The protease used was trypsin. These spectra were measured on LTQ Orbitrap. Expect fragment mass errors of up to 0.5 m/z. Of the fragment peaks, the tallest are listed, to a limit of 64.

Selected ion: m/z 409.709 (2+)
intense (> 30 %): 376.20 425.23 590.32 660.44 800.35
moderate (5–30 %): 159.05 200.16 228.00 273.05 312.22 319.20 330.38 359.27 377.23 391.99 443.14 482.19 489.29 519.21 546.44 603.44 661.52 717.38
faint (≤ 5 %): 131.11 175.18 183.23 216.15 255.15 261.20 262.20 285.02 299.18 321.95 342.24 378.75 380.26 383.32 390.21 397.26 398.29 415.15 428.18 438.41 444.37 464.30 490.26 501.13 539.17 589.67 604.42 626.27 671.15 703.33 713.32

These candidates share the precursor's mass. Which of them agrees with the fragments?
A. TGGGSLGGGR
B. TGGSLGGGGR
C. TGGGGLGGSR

It is C, TGGGGLGGSR.

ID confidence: very strong, 99%
Assigned peaks: 175.18 [y1+ +R] | 262.20 [y2+ +S] | 319.20 [y3+ +G] | 376.20 [y4+ +G] | 489.29 [y5+ +L] | 546.44 [y6+ +G] | 603.44 [y7+ +G] | 660.44 [y8+ +G] | 717.38 [y9+ +G] | 159.05 [b2+ +TG] | 216.15 [b3+ +G] | 273.05 [b4+ +G] | 443.14 [b6+ +GL] | 312.22 [b5-H2O+] | 425.23 [b6-H2O+] | 482.19 [b7-H2O+] | 539.17 [b8-H2O+] | 626.27 [b9-H2O+] | 131.11 [a2+] | 415.15 [a6+] | 377.23 [y4+ iso1] | 490.26 [y5+ iso1] | 604.42 [y7+ iso1] | 661.52 [y8+ iso1]